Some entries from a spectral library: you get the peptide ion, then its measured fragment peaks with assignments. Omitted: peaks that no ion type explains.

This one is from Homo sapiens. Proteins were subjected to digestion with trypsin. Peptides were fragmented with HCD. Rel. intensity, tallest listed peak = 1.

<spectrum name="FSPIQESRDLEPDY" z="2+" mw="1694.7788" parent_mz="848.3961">
<moz>101.071 120.081 136.076 182.081 183.149 185.092 207.114 211.144 213.087 235.107 242.150 297.108 314.148 339.202 376.150 394.160 945.475 994.437 1123.483 1173.579 1233.536 1234.523 1251.547 1302.631 1364.608 1461.663</moz>
<intensity>0.07 0.39 0.12 0.06 0.33 0.14 0.10 0.12 0.59 0.06 0.07 0.17 0.07 0.14 0.08 1.00 0.06 0.11 0.13 0.09 0.07 0.07 0.26 0.81 0.09 0.11</intensity>
<label>"immonium Q" "immonium F" "immonium Y" "y1" "internal-PI-CO" "internal-SP" "a2" "internal-PI" "internal-PD" "b2" "internal-IQ" "y2" "b3-H2O" "internal-PIQ" "y3-H2O" "y3" "b8" "y8" "y9" "b10" "y10-H2O" "y10-NH3" "y10" "b11" "y11" "y12"</label>
</spectrum>
Confidence: 0.99

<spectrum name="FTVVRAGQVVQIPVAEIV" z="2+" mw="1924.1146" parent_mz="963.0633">
<moz>101.071 118.086 120.081 231.115 231.170 268.165 314.170 330.181 397.208 479.777 510.293 529.312 593.341 603.363 627.372 649.883 859.480 958.548 1029.622 1057.615 1157.685 1185.674 1270.762 1298.758 1494.877 1495.885 1565.920 1566.927 1694.969</moz>
<intensity>0.09 0.05 0.15 0.09 0.18 0.44 0.15 0.05 0.96 0.09 0.43 0.07 0.23 0.06 0.48 0.12 0.09 0.15 0.05 0.24 0.05 0.34 0.56 1.00 0.08 0.08 0.05 0.06 0.07</intensity>
<label>"immonium Q" "y1" "immonium F" "b2-H2O" "y2" "internal-PVA" "internal-AEI" "b3-H2O" "internal-PVAE" "b9++" "internal-PVAEI" "b10++" "b11++" "b5" "y6" "b12++" "b8" "b9" "a10" "b10" "a11" "b11" "a12" "b12" "b14" "b14 M+1" "b15" "b15 M+1" "b16"</label>
</spectrum>
Confidence: 0.99

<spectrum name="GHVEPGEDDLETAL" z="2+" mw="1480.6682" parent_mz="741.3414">
<moz>102.055 110.071 132.102 195.091 203.139 294.154 423.197 589.750 631.267 936.365 1049.452 1178.499 1261.546</moz>
<intensity>0.42 0.54 0.34 0.38 0.56 0.32 0.90 0.30 0.34 1.00 0.58 0.56 0.30</intensity>
<label>"immonium E" "immonium H" "y1" "b2" "y2" "b3" "b4" "b11++" "b12-H2O++" "b9" "b10" "b11" "b12-H2O"</label>
</spectrum>
Confidence: 0.99